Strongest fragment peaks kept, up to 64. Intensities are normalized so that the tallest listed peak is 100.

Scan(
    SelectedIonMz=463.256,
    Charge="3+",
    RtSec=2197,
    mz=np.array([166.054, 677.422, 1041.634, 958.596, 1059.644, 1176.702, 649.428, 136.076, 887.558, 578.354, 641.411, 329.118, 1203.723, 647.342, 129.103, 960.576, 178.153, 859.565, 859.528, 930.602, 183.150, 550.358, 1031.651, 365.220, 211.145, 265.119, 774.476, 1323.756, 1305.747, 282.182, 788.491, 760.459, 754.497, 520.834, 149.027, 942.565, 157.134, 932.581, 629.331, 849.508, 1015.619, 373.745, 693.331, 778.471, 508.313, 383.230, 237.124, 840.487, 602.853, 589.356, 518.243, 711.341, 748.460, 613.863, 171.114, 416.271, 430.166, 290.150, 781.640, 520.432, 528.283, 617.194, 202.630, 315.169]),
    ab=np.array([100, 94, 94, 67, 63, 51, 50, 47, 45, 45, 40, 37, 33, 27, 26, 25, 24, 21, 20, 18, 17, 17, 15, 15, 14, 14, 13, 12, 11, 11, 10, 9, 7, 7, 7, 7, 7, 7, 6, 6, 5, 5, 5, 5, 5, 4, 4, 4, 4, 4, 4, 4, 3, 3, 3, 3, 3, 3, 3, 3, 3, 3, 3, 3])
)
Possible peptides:
* RKHGVVPLATYM(ox) (99%)
Mods: oxidation on M12 | Theoretical neutral mass: 1386.7442 Da | Intensity explained: 68% | Bonds covered: 7 of 11 | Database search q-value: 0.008 | Taxon: Homo sapiens | Neutral mass: 1386.746 Da
Explained peaks:
- imm(Y), 136.076
- y1, 166.054
- internal-PL-CO, 183.150
- b3-H2O 2+, 202.630
- internal-PL, 211.145
- y2-CH4SO, 265.119
- internal-PLA, 282.182
- y2, 329.118
- internal-PLAT, 383.230
- y3, 430.166
- a5, 550.358
- b5, 578.354
- b11-H2O 2+, 602.853
- y6-CH4SO, 647.342
- a6, 649.428
- b6, 677.422
- y6-H2O, 693.331
- y6, 711.341
- b7, 774.476
- a8, 859.565
- b8, 887.558
- a9, 930.602
- b9, 958.596
- a10, 1031.651
- b10-H2O, 1041.634
- b10, 1059.644

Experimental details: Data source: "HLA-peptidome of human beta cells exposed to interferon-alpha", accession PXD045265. The sample under study is from Homo sapiens. Experimental condition: strain: ECN90 beta-cell line; material: pancreatic beta cells; treatment: interferon-alpha; fraction: odd HPLC fractions pool. The peptides were measured without protease digestion. The instrument used was Q Exactive HF.